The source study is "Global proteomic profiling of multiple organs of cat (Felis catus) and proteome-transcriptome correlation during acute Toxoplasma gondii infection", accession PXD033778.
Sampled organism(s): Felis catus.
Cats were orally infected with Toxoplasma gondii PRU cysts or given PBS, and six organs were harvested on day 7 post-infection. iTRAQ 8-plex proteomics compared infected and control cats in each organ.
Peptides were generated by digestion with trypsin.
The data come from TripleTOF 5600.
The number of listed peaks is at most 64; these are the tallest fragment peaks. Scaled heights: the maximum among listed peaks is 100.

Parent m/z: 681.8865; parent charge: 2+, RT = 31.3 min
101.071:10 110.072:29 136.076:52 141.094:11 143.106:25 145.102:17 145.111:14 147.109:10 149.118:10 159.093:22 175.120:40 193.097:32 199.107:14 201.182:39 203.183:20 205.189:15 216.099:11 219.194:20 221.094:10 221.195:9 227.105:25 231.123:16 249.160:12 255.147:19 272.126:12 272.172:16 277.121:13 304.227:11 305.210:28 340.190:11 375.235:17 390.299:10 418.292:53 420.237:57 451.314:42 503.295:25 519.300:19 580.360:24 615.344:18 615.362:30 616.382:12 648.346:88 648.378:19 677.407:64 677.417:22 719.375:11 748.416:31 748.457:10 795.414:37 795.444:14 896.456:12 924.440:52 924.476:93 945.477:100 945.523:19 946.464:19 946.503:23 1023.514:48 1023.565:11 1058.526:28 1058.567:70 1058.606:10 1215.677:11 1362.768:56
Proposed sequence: [iTRAQ8plex]-SQIDMLVPR, probability 90%
Molecular formula: C52[13C]7H103N16[15N]O17S
Theoretical neutral mass: 1361.7644 Da
Share of listed intensity explained: 13%
Bonds covered: 3 of 8
From protein: Dynamin-type G domain-containing protein (MFN2, A0ABI8AIN0)
Organism: Felis catus
Precursor neutral mass: 1361.758 Da
Residues whose order the peaks leave open: S1-D4, M5-V7
Annotation:
mz,ion
101.071,immonium Q
175.120,y_1
255.147,y_2-NH3
272.172,y_2
305.210,whole tag
615.362,y_5
748.416,b_4
1362.768,prec